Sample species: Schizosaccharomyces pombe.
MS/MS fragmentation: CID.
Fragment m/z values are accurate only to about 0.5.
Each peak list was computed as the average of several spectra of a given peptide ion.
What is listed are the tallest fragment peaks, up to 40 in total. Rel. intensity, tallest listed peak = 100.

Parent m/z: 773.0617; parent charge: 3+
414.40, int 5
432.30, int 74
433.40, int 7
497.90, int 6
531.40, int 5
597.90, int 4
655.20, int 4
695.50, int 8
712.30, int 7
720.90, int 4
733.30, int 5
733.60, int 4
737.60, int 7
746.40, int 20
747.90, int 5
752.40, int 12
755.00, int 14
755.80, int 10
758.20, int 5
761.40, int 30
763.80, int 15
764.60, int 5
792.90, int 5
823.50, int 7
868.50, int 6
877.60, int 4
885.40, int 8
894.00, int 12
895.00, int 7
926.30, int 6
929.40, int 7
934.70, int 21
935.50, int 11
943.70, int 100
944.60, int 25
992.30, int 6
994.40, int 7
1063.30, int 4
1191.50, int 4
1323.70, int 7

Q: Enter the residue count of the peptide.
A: It has 21 residues.

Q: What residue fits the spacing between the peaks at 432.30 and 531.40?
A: They sit 99.10 apart, and that matches valine (V) (residue mass 99.07).

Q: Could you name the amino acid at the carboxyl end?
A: K, that is, lysine.

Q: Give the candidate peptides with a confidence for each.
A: QLLNLLQADNSINM[+15.9949]SDVPSTK
Est. probability: 99%

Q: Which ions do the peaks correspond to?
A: 432.30 y4, 433.40 y4 isotope, 497.90 y9²⁺, 531.40 y5, 597.90 y11²⁺, 695.50 b6, 712.30 y13²⁺, 733.30 y7, 747.90 y14²⁺, 792.90 b14²⁺, 823.50 b7, 868.50 y16²⁺, 877.60 b8-NH3, 894.00 b16²⁺, 934.70 b17-H2O²⁺, 943.70 b17²⁺, 994.40 y9, 1323.70 b12

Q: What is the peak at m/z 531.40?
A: It is y5 at m/z 531.40: the last 5 residues (VPSTK), charge 1+.

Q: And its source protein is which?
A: Transcription factor prr1 (prr1, O14283), residues 482 to 502.

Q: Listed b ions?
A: b6, b7, b12, b14, b16 and b17.